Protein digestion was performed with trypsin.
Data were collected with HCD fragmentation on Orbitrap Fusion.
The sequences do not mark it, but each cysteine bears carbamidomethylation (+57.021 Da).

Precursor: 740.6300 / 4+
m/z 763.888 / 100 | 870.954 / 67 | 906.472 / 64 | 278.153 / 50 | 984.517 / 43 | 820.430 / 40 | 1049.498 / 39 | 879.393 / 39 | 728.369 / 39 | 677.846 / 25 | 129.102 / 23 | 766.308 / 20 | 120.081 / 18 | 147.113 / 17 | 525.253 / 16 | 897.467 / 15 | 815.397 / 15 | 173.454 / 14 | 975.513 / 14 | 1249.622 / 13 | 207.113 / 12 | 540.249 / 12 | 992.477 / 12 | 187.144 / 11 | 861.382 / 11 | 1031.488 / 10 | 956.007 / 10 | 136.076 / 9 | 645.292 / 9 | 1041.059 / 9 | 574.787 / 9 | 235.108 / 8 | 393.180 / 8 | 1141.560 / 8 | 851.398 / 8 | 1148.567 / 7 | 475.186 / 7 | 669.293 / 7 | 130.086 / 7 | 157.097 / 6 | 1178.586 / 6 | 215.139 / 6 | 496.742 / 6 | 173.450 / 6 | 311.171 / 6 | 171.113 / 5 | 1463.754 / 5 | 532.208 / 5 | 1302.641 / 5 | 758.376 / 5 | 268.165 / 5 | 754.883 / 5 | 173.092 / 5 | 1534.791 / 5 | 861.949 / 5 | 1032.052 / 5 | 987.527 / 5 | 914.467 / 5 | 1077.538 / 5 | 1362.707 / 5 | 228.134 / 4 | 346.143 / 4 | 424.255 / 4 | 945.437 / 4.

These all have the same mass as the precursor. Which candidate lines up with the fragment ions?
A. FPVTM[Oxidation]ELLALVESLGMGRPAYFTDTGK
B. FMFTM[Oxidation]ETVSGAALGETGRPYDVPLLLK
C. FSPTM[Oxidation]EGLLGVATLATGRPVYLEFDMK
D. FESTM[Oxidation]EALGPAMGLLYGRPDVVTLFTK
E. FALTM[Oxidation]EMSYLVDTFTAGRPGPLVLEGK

Chosen: C (FSPTM[Oxidation]EGLLGVATLATGRPVYLEFDMK). b and y ions matched to peaks: 1 for A, 3 for B, 22 for C, 1 for D and 2 for E.

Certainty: 99%
Fragment ions: F immonium 120.081, y1-H2O 129.102, y1-NH3 130.086, Y immonium 136.076, y1 147.113, GV internal 157.097, GL internal 171.113, AT internal 173.092, TL-CO internal 187.144, a2 207.113, TL internal 215.139, GVA internal 228.134, b2 235.108, y2 278.153, PTM[Oxidation] internal 346.143, y3 393.180, PTM[Oxidation]E internal 475.186, PTM[Oxidation]EG internal 532.208, y4 540.249, b6-CH4SO 645.292, y5 669.293, y11++ 677.846, y12++ 728.369, y13-H2O++ 754.883, y13++ 763.888, b7 766.308, b8-CH4SO 815.397, y14++ 820.430, a8 851.398, b8-H2O 861.382, y15-H2O++ 861.949, y15++ 870.954, b8 879.393, y16-H2O++ 897.467, y16++ 906.472, y7 945.437, y17++ 956.007, y18-H2O++ 975.513, y18++ 984.517, b9 992.477, b10-H2O 1031.488, y19-H2O++ 1032.052, y19++ 1041.059, b10 1049.498, y9 1141.560, b11 1148.567, b13-H2O 1302.641